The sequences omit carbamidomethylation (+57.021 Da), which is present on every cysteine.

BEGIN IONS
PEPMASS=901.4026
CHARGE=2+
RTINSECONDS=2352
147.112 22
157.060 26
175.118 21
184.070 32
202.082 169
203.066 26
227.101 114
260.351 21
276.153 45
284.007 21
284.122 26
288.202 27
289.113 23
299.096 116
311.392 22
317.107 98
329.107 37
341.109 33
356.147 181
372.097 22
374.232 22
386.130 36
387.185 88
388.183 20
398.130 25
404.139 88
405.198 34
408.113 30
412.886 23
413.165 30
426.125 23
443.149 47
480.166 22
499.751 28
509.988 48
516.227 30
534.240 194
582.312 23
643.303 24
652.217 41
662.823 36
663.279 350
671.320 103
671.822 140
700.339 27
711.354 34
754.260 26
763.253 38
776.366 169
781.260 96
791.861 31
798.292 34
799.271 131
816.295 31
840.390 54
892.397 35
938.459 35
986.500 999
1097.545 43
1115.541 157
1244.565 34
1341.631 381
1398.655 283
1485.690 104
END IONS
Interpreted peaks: y_1 at 147.112 | int. SN-H2O at 184.070 | int. SN at 202.082 | b_2 at 203.066 | int. PE at 227.101 | y_2 at 276.153 | int. GPE at 284.122 | a_3 at 289.113 | b_3-H2O at 299.096 | b_3 at 317.107 | b_4-H2O at 386.130 | y_3-H2O at 387.185 | b_4 at 404.139 | y_3 at 405.198 | int. GPEE at 413.165 | b_5-H2O at 443.149 | y_4-H2O at 516.227 | y_4 at 534.240 | int. PLLEE at 582.312 | y_5 at 663.279 | y_11++ at 671.320 | y_11++ isotope at 671.822 | int. PLLEEE at 711.354 | y_6 at 776.366 | y_14-NH3++ at 791.861 | b_8-H2O at 798.292 | b_8-NH3 at 799.271 | b_8 at 816.295 | prec-H2O++ at 892.397 | y_8 at 986.500 | y_9 at 1115.541 | y_11 at 1341.631 | y_12 at 1398.655 | y_13 at 1485.690
Hits:
* DSNSGPEEPLLEEEEK (0.99)
Modifications: none; Formula: C74H116N18O34; Theoretical neutral mass: 1800.7901 Da; Error: +0.3 ppm; Backbone bonds with an ion: 12 of 15; From protein: Reticulon-2 (RTN2, O75298); Taxon: Homo sapiens; Precursor neutral mass: 1800.791 Da

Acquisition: Species sampled: Homo sapiens. Digest: trypsin. Ion dissociation was performed by HCD.